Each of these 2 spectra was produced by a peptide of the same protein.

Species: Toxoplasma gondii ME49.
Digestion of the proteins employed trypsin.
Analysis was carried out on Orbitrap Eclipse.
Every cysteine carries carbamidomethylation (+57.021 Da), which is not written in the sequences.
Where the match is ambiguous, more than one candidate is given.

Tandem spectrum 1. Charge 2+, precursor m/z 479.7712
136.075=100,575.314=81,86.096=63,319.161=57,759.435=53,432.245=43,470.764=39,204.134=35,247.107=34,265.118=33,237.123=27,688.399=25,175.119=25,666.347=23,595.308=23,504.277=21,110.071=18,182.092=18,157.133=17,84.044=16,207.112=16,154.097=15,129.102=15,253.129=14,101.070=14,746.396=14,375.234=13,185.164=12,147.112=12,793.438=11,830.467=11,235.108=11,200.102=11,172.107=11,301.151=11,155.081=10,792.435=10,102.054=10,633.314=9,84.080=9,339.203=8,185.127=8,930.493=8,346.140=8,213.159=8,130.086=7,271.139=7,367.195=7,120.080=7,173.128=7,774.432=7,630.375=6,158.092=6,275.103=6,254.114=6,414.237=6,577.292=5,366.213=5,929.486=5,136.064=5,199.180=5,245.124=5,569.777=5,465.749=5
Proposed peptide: QAAIAELSR
Confidence: high, 99%
Fragment assignments: E-H2O immonium = 84.044 | L/I immonium = 86.096 | a1 = 101.070 | E immonium = 102.054 | y1-NH3 = 158.092 | a2 = 172.107 | y1 = 175.119 | b2-H2O = 182.092 | b2 = 200.102 | y2-NH3 = 245.124 | b3-H2O = 253.129 | b3-NH3 = 254.114 | b3 = 271.139 | b4-H2O = 366.213 | b4-NH3 = 367.195 | y3 = 375.234 | precursor-H2O²⁺ = 470.764 | y4 = 504.277 | y5 = 575.314 | y6 = 688.399 | y7 = 759.435 | y8 = 830.467

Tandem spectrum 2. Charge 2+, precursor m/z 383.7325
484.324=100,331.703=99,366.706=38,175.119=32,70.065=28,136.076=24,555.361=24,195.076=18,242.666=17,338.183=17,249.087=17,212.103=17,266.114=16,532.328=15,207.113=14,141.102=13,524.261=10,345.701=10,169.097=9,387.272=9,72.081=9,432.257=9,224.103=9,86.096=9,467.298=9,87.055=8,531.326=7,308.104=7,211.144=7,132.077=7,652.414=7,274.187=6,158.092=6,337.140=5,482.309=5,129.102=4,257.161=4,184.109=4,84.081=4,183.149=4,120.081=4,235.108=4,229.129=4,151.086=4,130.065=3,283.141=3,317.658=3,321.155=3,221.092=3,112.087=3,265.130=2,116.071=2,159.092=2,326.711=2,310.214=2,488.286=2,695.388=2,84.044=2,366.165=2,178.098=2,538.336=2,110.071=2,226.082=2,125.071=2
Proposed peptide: NPAPLVR
Confidence: high, 99%
Fragment assignments: P immonium = 70.065 | V immonium = 72.081 | L/I immonium = 86.096 | a1 = 87.055 | R-NH3 immonium = 112.087 | int. PA-CO = 141.102 | y1-NH3 = 158.092 | int. PA = 169.097 | y1 = 175.119 | int. PL-CO = 183.149 | a2 = 184.109 | b2-NH3 = 195.076 | int. PL = 211.144 | b2 = 212.103 | y4²⁺ = 242.666 | y2-NH3 = 257.161 | b3-H2O = 265.130 | b3-NH3 = 266.114 | y2 = 274.187 | b3 = 283.141 | int. PLV = 310.214 | y6²⁺ = 326.711 | y3 = 387.272 | y4-NH3 = 467.298 | y4 = 484.324 | y5-NH3 = 538.336 | y5 = 555.361 | y6 = 652.414

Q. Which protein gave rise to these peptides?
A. Uncharacterized protein (TGME49_214880, S8GDJ8).

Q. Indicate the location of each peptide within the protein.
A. QAAIAELSR (692-700), NPAPLVR (815-821).

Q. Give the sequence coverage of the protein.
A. 16 of 931 residues; coverage 2%.